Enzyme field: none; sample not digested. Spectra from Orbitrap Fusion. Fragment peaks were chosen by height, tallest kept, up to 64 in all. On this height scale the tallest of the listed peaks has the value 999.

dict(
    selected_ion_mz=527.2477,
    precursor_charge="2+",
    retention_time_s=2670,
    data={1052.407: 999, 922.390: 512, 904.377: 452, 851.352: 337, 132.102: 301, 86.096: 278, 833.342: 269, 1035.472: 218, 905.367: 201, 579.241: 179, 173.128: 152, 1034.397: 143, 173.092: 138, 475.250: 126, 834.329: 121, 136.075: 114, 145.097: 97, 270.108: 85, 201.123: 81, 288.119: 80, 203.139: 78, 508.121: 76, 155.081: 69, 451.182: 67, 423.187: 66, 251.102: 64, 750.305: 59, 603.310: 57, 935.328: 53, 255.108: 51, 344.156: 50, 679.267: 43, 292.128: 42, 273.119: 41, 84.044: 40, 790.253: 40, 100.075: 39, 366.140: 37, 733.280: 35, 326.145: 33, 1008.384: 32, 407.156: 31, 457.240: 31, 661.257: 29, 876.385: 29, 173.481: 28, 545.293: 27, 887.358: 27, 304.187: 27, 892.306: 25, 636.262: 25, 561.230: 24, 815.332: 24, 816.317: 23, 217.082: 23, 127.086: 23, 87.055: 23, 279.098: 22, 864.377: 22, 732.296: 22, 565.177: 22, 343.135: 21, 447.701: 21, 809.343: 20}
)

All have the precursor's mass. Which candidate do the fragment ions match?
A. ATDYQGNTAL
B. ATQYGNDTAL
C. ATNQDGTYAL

Select A (ATDYQGNTAL). Matched b and y ions stand at 13 for A, 7 for B and 5 for C.

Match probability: 0.99
Assigned peaks: {"b_9": 922.39, "b_9-18": 904.38, "b_8": 851.35, "y_1": 132.10, "imm. L/I": 86.10, "b_8-18": 833.34, "b_9-17": 905.37, "b_5": 579.24, "b_2": 173.09, "y_5": 475.25, "b_8-17": 834.33, "imm. Y": 136.08, "a_2": 145.10, "b_3-18": 270.11, "b_3": 288.12, "y_2": 203.14, "b_2-18": 155.08, "b_4": 451.18, "a_4": 423.19, "internal DY-28": 251.10, "b_7": 750.31, "y_6": 603.31, "internal GNT-18": 255.11, "internal GNTA": 344.16, "internal YQ": 292.13, "internal GNT": 273.12, "imm. Q-17": 84.04, "b_7-17": 733.28, "internal DYQ": 407.16, "y_5-18": 457.24, "y_3": 304.19, "b_6": 636.26, "b_5-18": 561.23, "internal TD": 217.08, "imm. N": 87.06, "internal DY": 279.10, "y_8-17": 864.38, "b_7-18": 732.30}